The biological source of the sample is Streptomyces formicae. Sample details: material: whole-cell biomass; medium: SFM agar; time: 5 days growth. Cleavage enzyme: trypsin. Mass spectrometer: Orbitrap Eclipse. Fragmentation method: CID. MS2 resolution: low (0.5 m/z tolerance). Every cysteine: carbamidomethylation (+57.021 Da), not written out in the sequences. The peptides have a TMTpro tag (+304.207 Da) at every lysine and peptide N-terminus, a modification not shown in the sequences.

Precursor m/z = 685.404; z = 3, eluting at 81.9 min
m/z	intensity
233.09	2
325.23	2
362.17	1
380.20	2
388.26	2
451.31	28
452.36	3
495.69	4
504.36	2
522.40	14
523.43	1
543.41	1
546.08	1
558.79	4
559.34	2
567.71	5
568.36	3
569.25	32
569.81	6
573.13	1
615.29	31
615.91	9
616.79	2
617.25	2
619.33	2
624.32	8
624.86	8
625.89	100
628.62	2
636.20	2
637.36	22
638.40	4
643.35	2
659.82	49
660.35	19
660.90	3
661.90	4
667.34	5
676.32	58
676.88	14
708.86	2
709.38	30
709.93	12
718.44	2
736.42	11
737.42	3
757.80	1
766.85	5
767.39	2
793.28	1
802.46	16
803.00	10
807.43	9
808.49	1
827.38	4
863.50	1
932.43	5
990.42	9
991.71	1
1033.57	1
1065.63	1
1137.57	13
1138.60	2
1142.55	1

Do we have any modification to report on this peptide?
None.

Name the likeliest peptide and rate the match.
IGAISESATLAVDAK (prob. 99%)

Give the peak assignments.
y1 +K at 451.31, y2 +A at 522.40, y3 +D at 637.36, y4 +V at 736.42, y5 +A at 807.43, b8 at 1033.57, b9++ +T at 567.71, b10++ +L at 624.32, b11++ +A at 659.82, b12++ +V at 709.38, b13++ +D at 766.85, b14++ +A at 802.46, y3-H2O at 619.33, b9-H2O++ at 558.79, b10-H2O++ at 615.29, y1 iso1 at 452.36, y2 iso1 at 523.43, y3 iso1 at 638.40, y4 iso1 at 737.42, y5 iso1 at 808.49